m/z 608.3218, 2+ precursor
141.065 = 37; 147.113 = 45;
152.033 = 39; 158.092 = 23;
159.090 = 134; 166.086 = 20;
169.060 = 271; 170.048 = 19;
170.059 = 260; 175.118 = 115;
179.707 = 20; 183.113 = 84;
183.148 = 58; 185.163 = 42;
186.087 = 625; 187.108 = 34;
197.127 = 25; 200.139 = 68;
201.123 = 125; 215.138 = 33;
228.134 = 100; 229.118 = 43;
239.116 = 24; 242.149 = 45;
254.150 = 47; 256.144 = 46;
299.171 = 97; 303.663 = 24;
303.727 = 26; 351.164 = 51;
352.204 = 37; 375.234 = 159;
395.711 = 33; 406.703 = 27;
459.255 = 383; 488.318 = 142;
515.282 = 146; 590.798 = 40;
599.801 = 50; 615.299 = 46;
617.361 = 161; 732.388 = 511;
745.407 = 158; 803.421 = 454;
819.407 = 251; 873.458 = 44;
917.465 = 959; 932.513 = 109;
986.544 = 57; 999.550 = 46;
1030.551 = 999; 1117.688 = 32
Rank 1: GQLNADEISLR, confident, 99%
Modified residues: none
Elemental formula: C50H86N16O19
Mass error: +2.9 ppm
Intensity explained: 67%
Bond coverage: 8 of 10
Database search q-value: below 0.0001
From protein: Eukaryotic translation initiation factor 4 gamma 2 (EIF4G2, P78344)
Taxon: Homo sapiens
Measured neutral mass: 1214.629 Da
Stretches of unproven order: G1-Q2, S9-L10
Assignments: 1030.551 is y9, 917.465 is y8, 186.087 is b2, 732.388 is y6, 803.421 is y7, 169.060 is b2-NH3, 617.361 is y5, 375.234 is y3, 488.318 is y4, 201.123 is int IS, 175.118 is y1, 228.134 is int LN, 299.171 is b3, 183.113 is int IS-H2O, 200.139 is int LN-CO, 599.801 is precursor-NH3²⁺, 242.149 is int QL, 158.092 is a2

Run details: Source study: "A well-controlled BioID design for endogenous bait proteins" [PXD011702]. Taxonomy: Homo sapiens. Conditions of this sample: strain: HCT116; material: cells; treatment: doxorubicin and biotin; dose: doxorubicin 1 µM; biotin 50 µM; time: 24 h; medium: McCoy's 5A with dialyzed FBS; extract: streptavidin enrichment of biotinylated proteins. Proteins were subjected to digestion with trypsin. MS used: Q Exactive. Where isotope peaks gave a fragment's charge, it was converted to its singly charged m/z.